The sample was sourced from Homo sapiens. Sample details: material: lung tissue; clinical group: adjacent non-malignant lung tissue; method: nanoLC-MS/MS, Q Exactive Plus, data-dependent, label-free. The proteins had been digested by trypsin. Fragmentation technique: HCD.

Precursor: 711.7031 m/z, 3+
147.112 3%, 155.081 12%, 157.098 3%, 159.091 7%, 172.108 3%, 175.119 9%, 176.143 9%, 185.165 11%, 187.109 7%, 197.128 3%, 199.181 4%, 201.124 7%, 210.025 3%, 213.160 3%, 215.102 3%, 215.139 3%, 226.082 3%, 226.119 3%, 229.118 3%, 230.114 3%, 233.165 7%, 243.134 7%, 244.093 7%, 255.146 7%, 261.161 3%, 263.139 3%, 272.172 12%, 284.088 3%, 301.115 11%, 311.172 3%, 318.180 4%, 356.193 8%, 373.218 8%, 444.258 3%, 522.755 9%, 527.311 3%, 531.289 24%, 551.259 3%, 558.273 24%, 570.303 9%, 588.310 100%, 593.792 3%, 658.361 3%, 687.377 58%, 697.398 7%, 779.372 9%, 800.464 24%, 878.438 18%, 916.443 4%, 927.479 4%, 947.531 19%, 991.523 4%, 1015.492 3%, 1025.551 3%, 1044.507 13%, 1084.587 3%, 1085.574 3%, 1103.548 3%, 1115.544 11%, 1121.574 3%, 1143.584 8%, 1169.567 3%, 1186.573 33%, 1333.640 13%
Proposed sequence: [Carbamyl]-KLLEMEEQAAFLVGSATPR, 0.99
Modified residues: carbamylation on the N-terminus
Theoretical neutral mass: 2132.0936 Da
Error: -2.9 ppm
Cleavages seen: 14 of 18
Measured neutral mass: 2132.087 Da
Order not shown by the fragments: L2-M5
What each peak is: y1 at 175.119; y2 at 272.172; y3 at 373.218; y4 at 444.258; y5 at 531.289; y6 at 588.310; y7 at 687.377; y8 at 800.464; y9 at 947.531; b1 at 172.108; b5 at 658.361; b7 at 916.443; b8 at 1044.507; b8^2+ at 522.755; b9 at 1115.544; b9^2+ at 558.273; b10 at 1186.573; b10^2+ at 593.792; b11 at 1333.640; y2-NH3 at 255.146; y3-NH3 at 356.193; y6-H2O at 570.303; internal-VG at 157.098; internal-LV-CO at 185.165; internal-LV at 213.160; internal-LE-CO at 215.139; internal-FL-CO at 233.165; internal-LE at 243.134; internal-FL at 261.161